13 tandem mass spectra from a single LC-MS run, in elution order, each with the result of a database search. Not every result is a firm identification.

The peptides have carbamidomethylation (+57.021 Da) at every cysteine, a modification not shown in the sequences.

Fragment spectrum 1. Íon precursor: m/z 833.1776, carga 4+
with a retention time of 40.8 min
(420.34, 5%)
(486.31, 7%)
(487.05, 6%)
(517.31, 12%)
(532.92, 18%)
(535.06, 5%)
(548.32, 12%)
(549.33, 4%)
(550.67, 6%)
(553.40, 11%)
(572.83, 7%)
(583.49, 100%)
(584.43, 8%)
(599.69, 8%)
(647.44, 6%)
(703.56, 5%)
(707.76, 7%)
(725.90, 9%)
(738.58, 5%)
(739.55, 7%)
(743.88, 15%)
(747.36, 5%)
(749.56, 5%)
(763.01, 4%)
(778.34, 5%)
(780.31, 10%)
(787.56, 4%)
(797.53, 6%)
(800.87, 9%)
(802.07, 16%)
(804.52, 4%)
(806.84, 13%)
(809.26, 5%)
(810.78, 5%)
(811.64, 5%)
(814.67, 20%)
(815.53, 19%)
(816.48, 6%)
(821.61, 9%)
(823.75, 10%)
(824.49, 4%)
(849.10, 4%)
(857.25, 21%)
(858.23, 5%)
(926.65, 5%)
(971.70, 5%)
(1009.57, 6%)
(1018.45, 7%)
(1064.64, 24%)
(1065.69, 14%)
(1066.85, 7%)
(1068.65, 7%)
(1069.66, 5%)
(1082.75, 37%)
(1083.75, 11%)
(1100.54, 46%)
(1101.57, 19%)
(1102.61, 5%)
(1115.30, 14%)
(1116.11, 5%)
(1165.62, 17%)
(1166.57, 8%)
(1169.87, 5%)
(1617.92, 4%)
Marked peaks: none
ID: no reliable match
Observed mass: 3328.681 Da

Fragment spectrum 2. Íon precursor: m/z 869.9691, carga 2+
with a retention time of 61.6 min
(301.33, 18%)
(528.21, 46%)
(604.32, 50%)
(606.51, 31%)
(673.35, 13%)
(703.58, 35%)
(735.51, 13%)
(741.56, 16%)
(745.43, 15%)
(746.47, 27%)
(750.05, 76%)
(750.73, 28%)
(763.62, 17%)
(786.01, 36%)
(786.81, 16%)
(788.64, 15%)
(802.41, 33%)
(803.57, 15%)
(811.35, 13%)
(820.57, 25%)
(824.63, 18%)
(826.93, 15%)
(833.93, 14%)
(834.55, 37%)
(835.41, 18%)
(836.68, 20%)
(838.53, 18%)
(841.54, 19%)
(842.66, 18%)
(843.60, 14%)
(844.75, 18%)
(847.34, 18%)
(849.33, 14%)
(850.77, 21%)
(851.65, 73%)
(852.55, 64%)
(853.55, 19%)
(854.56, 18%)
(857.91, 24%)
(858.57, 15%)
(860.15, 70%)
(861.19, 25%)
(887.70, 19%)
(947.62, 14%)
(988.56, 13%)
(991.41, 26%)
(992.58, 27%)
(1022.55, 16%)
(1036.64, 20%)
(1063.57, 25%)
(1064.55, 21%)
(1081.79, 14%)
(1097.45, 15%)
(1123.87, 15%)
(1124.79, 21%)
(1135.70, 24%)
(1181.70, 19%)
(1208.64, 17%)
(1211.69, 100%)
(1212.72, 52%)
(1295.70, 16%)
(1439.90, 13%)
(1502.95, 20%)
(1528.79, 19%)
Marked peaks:
604.32,y7
703.58,y8 +V
802.41,y9 +V
1211.69,y13
606.51,y13²⁺
1439.90,y15 +DL
834.55,y17²⁺ +DL
528.21,b5
1036.64,b10
1135.70,b11 +V
735.51,b7-H2O
849.33,b8-NH3
838.53,a8
803.57,y9 iso1
1212.72,y13 iso1
ID: ADLDLPQIAVVGGQSAGK
Confidence: leaning, 70%
Observed mass: 1737.924 Da

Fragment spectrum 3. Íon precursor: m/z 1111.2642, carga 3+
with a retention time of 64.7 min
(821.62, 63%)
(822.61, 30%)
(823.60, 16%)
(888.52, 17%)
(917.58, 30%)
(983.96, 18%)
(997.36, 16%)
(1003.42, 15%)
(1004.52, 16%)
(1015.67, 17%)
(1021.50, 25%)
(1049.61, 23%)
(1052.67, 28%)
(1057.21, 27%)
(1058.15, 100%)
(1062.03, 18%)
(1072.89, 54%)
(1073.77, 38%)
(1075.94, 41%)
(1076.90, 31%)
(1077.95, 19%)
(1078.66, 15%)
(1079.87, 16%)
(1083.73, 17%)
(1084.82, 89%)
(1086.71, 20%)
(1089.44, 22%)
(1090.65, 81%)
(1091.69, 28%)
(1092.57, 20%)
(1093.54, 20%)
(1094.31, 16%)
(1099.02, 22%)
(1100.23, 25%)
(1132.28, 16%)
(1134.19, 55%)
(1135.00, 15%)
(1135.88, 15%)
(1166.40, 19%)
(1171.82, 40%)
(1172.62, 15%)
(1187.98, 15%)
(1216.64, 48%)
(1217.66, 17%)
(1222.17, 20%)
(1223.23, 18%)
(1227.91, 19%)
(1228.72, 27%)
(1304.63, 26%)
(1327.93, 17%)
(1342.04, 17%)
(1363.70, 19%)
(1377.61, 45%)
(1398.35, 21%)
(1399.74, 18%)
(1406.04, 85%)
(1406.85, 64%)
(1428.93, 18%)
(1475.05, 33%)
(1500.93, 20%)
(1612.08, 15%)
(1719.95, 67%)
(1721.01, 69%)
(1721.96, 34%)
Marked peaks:
917.58,y9
1216.64,y11 +IW
1719.95,y15
1052.67,y19²⁺
1377.61,y26²⁺
1406.04,y27²⁺ +G
1021.50,y29³⁺ +NH
1015.67,b11
1612.08,b17
1058.15,b21²⁺
1086.71,a12 or y10-NH3
1217.66,y11 iso1
1721.01,y15 iso1
ID: VGINHGPVIAGVIGAQKPQYDIWGNTVNVASR with an M+1 precursor
Confidence: tentative, 50%
Observed mass: 3330.771 Da (M+1 peak)

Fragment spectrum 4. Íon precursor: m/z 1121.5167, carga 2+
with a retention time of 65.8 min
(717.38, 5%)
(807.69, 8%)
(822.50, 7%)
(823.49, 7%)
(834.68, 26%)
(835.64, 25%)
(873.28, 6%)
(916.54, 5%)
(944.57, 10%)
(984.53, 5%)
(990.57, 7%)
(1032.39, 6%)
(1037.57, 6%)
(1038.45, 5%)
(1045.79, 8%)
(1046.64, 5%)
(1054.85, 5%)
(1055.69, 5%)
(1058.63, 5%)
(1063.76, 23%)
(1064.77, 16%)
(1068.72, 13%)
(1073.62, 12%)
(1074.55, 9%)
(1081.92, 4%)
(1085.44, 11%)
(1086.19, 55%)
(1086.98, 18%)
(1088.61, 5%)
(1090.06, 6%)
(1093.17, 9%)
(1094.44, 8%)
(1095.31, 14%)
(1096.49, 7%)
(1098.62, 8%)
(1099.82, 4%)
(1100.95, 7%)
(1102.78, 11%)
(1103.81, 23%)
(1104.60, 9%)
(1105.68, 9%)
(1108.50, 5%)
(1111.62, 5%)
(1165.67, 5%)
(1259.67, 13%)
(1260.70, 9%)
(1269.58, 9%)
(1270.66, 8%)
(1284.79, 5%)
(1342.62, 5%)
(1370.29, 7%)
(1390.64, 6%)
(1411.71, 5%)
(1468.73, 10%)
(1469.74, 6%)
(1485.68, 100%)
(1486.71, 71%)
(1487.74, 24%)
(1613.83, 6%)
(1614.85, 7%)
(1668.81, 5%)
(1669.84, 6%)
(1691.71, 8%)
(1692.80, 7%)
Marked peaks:
717.38,y6
944.57,y8 +NL
1073.62,y9 +E
1259.67,y10 +W
1485.68,y12 +PE
1613.83,y13 +K
807.69,y13²⁺
916.54,y15²⁺ +SM
1063.76,y17²⁺ +FF
1411.71,b11
1055.69,y9-H2O
1468.73,y12-NH3
1269.58,a10
1074.55,y9 iso1
1260.70,y10 iso1
1469.74,y12-NH3 iso1
1486.71,y12 iso1
1614.85,y13 iso1
ID: DFFSMKPEWENLNQSNVR with an M+1 precursor
Confidence: tentative, 45%
Observed mass: 2241.019 Da (M+1 peak)

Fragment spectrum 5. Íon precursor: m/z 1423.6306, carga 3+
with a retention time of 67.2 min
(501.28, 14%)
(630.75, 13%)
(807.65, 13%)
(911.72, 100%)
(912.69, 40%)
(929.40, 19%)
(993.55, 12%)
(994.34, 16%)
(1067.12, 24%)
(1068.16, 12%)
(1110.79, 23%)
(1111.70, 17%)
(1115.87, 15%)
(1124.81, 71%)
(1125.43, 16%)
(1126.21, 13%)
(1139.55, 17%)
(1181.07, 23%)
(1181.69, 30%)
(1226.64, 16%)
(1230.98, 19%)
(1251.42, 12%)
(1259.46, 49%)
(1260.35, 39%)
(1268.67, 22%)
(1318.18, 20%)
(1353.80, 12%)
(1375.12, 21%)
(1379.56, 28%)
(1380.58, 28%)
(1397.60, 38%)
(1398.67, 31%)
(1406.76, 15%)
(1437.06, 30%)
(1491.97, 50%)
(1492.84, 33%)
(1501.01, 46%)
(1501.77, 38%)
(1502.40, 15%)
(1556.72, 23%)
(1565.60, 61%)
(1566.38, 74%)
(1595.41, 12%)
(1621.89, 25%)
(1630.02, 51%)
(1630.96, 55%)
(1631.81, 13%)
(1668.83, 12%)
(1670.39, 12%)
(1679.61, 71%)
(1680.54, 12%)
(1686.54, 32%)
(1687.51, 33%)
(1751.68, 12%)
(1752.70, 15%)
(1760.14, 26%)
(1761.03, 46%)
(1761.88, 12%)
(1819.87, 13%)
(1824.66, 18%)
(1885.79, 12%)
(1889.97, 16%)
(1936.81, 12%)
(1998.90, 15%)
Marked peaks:
501.28,y4
911.72,y8
1226.64,y11 +DAQ(deam)
807.65,y15²⁺
929.40,y17²⁺ +DE
1181.69,y21²⁺
1230.98,y22²⁺ +V
1259.46,y23²⁺ +G
1437.06,y26²⁺ +PEQ
1501.01,y27²⁺ +E
1565.60,y28²⁺ +E
1630.02,y29²⁺ +E
1686.54,y30²⁺ +L
1760.14,y31²⁺ +F
1824.66,y32²⁺ +E
1318.18,y35³⁺ +SSE
1139.55,b10
1268.67,b11 +E
1397.60,b12 +E
1751.68,b15 +PEQ
1679.61,b30²⁺
1556.72,y28-H2O²⁺
1124.81,y20²⁺ or y30³⁺
912.69,y8 iso1
1398.67,b12 iso1
1752.70,b15 iso1
ID: TSESSEEFLEEEPEQGVIDFEDESGDKDAQ(deam)PALETQPR
Confidence: fairly confident, 85%
Mods: deamidation on Q30; Molecular formula: C179H270N44O77; Observed mass: 4267.870 Da

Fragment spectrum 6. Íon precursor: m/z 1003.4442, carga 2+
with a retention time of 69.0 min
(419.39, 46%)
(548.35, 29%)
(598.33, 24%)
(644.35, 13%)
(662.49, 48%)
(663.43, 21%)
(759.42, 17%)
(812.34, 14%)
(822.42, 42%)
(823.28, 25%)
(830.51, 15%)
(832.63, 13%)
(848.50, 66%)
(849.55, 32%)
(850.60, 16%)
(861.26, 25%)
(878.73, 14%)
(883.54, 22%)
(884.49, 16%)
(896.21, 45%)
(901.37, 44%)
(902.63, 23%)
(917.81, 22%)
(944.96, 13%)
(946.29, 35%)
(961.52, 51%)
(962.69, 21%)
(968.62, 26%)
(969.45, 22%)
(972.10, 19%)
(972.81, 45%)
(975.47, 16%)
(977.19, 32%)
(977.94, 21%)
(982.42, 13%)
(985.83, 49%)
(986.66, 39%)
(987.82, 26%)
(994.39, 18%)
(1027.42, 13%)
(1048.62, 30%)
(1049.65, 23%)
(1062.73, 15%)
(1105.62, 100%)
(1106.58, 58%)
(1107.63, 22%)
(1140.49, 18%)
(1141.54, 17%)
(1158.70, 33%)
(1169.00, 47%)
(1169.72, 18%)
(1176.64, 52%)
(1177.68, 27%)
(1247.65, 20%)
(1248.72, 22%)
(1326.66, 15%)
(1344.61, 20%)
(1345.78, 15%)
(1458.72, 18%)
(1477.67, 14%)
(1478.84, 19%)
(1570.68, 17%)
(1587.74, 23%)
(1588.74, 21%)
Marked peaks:
419.39,y3 +PFR
548.35,y4 +E
662.49,y5 +N
848.50,y6 +W
961.52,y7 +L
1048.62,y8 +S
1105.62,y9 +G
1176.64,y10 +A
1247.65,y11 +A
1477.67,y13 +DD
832.63,y15²⁺ +GE
946.29,y18²⁺ +GLG
644.35,b7
759.42,b8 +D
901.37,b10 +AA
1158.70,b13 +GSL
1344.61,b14 +W
1458.72,b15 +N
1587.74,b16 +E
812.34,b9-H2O
1027.42,b12-H2O
1140.49,b13-H2O
1326.66,b14-H2O
1570.68,b16-NH3
830.51,y6-H2O or b9
994.39,precursor-H2O²⁺
663.43,y5 iso1
849.55,y6 iso1
962.69,y7 iso1
1049.65,y8 iso1
1106.58,y9 iso1
1177.68,y10 iso1
1345.78,b14 iso1
ID: N(deam)GLGGEDDAAGSLWNEPFR
Confidence: fairly confident, 85%
Mods: deamidation on N1; Molecular formula: C86H124N24O32; Observed mass: 2004.874 Da

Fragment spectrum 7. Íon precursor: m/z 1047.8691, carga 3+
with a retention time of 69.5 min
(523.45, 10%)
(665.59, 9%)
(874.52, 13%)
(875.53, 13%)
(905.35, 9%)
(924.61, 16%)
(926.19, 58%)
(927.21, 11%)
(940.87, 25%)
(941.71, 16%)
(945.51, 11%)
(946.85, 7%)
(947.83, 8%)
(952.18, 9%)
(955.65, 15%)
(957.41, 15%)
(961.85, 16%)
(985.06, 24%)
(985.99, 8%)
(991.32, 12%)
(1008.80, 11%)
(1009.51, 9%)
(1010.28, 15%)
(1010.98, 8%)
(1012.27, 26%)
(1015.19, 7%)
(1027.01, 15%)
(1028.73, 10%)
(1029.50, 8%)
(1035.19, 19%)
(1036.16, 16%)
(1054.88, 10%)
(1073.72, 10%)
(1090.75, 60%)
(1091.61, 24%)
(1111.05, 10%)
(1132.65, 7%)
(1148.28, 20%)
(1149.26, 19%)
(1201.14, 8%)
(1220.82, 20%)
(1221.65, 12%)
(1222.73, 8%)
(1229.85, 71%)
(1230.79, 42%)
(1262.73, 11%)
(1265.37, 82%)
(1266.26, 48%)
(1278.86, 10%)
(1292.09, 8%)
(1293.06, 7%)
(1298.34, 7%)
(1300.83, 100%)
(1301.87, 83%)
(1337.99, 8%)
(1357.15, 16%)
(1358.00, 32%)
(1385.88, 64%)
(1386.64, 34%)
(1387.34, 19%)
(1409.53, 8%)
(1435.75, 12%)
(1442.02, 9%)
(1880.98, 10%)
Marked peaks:
874.52,y8
945.51,y9 +A
1073.72,y10 +Q
940.87,y18²⁺
1009.51,y19²⁺ +H
1090.75,y20²⁺ +Y
1148.28,y21²⁺ +D
1229.85,y22²⁺ +Y
1265.37,y23²⁺ +A
1300.83,y24²⁺ +A
1357.15,y25²⁺ +I
905.35,y25³⁺
1385.88,y26²⁺ +G
957.41,y27³⁺ +V
523.45,b6-H2O
952.18,b19-H2O²⁺
1220.82,y11 or y22-H2O²⁺
ID: IGTVGIAAYDYHPGSGTFLFQAGSGIYHIK with an M+1 precursor
Confidence: leaning, 70%
Other candidates: IGTVGIAAYDYHPGSGTFLFQ(deam)AGSGIYHIK - doubtful, 15%
The extra dalton could be deamidation or an isotope peak.
Observed mass: 3140.585 Da (M+1 peak)

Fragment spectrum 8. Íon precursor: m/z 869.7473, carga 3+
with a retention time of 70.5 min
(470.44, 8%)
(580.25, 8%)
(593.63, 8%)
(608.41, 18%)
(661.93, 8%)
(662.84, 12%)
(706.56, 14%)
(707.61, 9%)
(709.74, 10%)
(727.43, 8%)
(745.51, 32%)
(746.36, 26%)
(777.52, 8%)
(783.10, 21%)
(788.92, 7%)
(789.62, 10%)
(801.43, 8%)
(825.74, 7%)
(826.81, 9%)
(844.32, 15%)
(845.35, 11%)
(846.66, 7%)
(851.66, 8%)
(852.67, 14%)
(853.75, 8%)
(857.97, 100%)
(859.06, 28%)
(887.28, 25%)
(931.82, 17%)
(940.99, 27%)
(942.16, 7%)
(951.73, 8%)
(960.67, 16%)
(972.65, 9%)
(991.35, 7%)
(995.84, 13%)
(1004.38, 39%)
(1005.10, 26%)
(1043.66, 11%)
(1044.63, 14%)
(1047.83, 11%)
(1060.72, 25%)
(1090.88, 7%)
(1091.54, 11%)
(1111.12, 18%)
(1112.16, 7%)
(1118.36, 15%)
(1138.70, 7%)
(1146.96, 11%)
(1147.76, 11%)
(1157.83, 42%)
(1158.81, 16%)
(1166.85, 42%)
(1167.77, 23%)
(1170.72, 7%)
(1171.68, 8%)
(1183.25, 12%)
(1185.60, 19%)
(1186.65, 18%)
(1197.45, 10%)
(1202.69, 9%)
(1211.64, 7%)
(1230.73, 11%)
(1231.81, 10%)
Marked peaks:
608.41,y6
745.51,y7 +H
844.32,y8 +V
972.65,y9 +Q
1043.66,y10 +A
1171.68,y11 +Q
1004.38,y18²⁺
1183.25,y21²⁺ +EN(deam)L
783.10,b13²⁺
1166.85,b20²⁺
727.43,y7-H2O
ID: ELEN(deam)LQHTVEELQAQVHSMDGAK
Confidence: tentative, 50%
Other candidates: ELENLQHTVEELQ(deam)AQVHSMDGAK - doubtful, 20%; ELENLQHTVEELQAQ(deam)VHSMDGAK - doubtful, 10%
The fragments leave the site open.
Observed mass: 2606.220 Da

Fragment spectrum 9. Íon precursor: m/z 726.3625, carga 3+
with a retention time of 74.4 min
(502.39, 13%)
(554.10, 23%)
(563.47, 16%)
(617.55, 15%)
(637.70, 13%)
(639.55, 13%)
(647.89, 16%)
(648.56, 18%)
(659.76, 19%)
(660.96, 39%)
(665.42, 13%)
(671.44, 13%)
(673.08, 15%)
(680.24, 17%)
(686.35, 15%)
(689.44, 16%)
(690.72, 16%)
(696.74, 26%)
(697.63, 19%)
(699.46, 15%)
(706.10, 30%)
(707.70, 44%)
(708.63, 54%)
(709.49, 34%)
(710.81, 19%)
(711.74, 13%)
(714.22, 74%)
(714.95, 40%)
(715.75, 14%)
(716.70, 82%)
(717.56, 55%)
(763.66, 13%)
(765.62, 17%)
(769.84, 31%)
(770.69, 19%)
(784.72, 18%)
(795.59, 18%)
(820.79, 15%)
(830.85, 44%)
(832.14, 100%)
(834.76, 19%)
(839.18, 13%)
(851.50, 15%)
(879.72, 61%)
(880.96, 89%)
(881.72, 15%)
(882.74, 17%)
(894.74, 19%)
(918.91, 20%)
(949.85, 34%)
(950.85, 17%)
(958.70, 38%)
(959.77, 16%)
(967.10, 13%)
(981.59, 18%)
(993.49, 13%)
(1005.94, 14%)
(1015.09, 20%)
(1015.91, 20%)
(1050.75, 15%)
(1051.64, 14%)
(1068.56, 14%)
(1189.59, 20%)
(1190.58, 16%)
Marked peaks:
879.72,y7
993.49,y8 +N
696.74,y12²⁺
834.76,y14²⁺ +QF
958.70,y16²⁺ +TF
706.10,b12²⁺
ID: LFTFQFNN(deam)LGNNDINYIK with an M+1 precursor
Confidence: doubtful, 20%
Other candidates: LFTFQFN(deam)NLGNNDINYIK with an M+1 precursor - doubtful, 15%; LFTFQFNNLGNNDINYIK with an M+2 precursor - doubtful, 10%; LFTFQFNNLGN(deam)NDINYIK with an M+1 precursor - doubtful, 5%
The extra dalton could be deamidation or an isotope peak.
Observed mass: 2176.066 Da (M+1 peak)

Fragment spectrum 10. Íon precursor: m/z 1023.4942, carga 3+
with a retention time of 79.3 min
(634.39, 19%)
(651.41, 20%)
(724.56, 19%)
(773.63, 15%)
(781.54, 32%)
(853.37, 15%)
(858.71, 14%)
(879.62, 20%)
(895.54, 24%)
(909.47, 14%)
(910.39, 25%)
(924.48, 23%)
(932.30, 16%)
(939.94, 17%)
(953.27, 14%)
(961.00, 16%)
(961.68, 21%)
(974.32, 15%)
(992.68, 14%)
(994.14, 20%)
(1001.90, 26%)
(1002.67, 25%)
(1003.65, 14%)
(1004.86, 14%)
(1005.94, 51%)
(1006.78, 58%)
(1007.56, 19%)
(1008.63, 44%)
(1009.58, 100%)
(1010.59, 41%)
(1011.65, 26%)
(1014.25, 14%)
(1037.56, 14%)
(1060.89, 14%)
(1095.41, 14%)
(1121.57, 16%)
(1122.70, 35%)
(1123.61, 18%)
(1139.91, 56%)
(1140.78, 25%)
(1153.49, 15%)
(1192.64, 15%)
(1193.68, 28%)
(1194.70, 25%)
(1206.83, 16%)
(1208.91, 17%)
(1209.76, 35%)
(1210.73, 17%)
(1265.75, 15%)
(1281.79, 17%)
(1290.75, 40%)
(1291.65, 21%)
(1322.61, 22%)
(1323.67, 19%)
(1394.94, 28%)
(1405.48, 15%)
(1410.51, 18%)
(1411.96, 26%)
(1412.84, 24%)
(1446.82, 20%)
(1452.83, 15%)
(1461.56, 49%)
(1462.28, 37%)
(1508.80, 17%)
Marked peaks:
651.41,y5
879.62,y7 +DI
1008.63,y8 +E
1121.57,y9 +L
1446.82,b12
773.63,b13²⁺ +V
974.32,b17²⁺
1095.41,b19²⁺ +LE
1153.49,b20²⁺ +D
1209.76,b21²⁺ +I
1461.56,b25²⁺
ID: LEQEFTEHFTAIVQ(deam)GDTLEDIYNQVK
Confidence: tentative, 50%
Other candidates: LEQ(deam)EFTEHFTAIVQGDTLEDIYNQVK - doubtful, 20%; LEQEFTEHFTAIVQGDTLEDIYNQVK with an M+1 precursor - doubtful, 15%
Observed mass: 3067.461 Da

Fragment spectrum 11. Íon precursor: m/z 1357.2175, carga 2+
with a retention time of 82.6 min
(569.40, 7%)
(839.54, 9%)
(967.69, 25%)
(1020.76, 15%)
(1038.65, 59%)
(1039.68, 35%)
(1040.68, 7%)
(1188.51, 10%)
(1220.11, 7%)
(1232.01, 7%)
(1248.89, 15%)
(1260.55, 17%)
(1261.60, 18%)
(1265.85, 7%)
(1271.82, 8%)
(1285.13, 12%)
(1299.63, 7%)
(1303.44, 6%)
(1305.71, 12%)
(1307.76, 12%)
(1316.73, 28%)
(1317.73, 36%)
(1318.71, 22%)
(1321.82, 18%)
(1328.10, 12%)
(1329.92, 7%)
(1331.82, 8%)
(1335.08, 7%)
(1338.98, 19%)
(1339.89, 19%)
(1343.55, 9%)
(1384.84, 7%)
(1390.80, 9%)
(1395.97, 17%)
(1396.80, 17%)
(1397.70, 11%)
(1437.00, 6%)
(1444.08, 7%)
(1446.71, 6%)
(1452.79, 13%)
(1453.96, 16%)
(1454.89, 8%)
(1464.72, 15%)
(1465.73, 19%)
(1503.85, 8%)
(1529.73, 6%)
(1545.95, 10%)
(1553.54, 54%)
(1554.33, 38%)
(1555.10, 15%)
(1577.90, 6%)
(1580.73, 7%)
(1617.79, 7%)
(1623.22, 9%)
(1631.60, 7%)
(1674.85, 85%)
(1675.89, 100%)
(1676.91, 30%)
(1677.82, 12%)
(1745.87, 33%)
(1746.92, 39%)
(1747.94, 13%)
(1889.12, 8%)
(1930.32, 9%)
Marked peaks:
1260.55,y11
1317.73,y12 +G
1464.72,y13 +F
1577.90,y14 +L
1674.85,y15 +P
1745.87,y16 +A
1930.32,y18 +AL
569.40,b5
967.69,b9
1038.65,b10 +A
1248.89,b12 +PL
1395.97,b13 +F
1452.79,b14 +G
1889.12,b18
1299.63,y12-H2O
1446.71,y13-H2O
1020.76,b10-H2O
1039.68,b10 iso1
1318.71,y12 iso1
1396.80,b13 iso1
1675.89,y15 iso1
1746.92,y16 iso1
ID: KPLDDTLALAPLFGPPLESAFDEQK with an M+1 precursor
Confidence: fairly confident, 90%
Mods: none; Molecular formula: C125H194N28O39; Observed mass: 2712.420 Da (M+1 peak)

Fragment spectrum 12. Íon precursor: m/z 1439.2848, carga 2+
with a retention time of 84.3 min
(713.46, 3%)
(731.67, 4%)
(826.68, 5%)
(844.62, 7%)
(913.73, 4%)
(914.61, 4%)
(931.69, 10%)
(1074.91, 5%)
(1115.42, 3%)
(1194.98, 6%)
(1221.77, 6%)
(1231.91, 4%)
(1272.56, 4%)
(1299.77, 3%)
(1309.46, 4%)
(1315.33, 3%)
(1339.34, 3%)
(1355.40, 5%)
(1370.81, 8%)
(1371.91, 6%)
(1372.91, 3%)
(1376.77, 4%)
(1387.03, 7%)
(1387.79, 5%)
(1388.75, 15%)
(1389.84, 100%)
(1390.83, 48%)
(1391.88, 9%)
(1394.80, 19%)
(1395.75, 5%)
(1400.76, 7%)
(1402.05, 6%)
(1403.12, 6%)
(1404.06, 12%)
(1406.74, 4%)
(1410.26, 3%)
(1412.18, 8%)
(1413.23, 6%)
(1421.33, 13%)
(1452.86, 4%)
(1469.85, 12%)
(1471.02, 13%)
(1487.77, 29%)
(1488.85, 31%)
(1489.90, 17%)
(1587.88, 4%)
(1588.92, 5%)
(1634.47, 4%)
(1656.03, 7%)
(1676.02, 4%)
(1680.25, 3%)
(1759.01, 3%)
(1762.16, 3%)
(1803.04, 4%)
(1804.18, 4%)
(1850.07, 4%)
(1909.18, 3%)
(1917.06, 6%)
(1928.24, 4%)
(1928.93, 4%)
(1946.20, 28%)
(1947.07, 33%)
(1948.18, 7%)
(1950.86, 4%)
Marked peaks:
1390.83,y13
1588.92,y15 +VV
1676.02,y16 +S
1850.07,y18 +SS
1947.07,y19 +P
1315.33,y25²⁺
731.67,b6
844.62,b7 +L
931.69,b8 +S
1388.75,b13
1487.77,b14 +V
1656.03,b16 +PA
1803.04,b17 +F
1917.06,b18 +N
713.46,b6-H2O
826.68,b7-H2O
913.73,b8-H2O
914.61,b8-NH3
1370.81,b13-H2O
1469.85,b14-H2O
1471.02,b14-NH3
1391.88,y13 iso1
1488.85,b14 iso1
1804.18,b17 iso1
1948.18,y19 iso1
ID: TFQLQLLSPSSSVVPAFNTGTITQ(deam)VIK
Confidence: tentative, 45%
Other candidates: TFQLQLLSPSSSVVPAFN(deam)TGTITQVIK - doubtful, 20%; TFQLQLLSPSSSVVPAFNTGTITQVIK with an M+1 precursor - doubtful, 15%
Observed mass: 2876.555 Da

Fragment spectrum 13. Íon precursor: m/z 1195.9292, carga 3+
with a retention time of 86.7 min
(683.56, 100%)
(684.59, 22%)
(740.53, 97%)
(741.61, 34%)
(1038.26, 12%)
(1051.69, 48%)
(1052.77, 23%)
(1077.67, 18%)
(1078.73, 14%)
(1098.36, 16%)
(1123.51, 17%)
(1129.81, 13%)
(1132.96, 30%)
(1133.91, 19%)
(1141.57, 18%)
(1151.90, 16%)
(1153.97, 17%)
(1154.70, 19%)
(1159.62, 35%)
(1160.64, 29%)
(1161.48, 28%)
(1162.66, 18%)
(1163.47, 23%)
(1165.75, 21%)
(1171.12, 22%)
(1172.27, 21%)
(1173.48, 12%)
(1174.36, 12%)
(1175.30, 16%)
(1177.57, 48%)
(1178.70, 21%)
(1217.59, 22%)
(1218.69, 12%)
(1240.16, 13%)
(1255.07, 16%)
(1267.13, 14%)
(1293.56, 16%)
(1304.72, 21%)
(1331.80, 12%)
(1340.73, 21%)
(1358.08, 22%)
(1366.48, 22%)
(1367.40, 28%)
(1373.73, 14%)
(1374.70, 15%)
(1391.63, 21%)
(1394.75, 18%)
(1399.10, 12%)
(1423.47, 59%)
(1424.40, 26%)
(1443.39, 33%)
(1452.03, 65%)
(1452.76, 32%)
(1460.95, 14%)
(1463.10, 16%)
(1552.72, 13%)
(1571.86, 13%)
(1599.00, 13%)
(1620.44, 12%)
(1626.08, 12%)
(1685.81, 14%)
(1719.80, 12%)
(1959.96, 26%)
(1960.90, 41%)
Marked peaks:
683.56,y7
740.53,y8 +G
1626.08,y17
1141.57,y24²⁺
1217.59,b11
1304.72,b12 +S
1391.63,b13 +S
1959.96,b19
1293.56,b26²⁺
1423.47,b28²⁺ +FL
1452.03,b29²⁺ +G
1719.80,b35²⁺
1373.73,b13-H2O
1374.70,b13-NH3
684.59,y7 iso1
741.61,y8 iso1
1218.69,b11 iso1
ID: ASLNPFDEDDLSSPTEGAISPAAVEAFLGPPAAVTK with an M+1 precursor
Confidence: tentative, 55%
Observed mass: 3584.766 Da (M+1 peak)

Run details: Species of origin: Mus musculus. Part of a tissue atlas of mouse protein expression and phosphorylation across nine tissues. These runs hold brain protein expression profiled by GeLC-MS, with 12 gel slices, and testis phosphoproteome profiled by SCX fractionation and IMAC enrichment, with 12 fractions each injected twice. Digestion of the proteins employed trypsin. Instrument: LTQ Orbitrap (fragmentation by CID). Fragment m/z values are accurate only to about 0.5.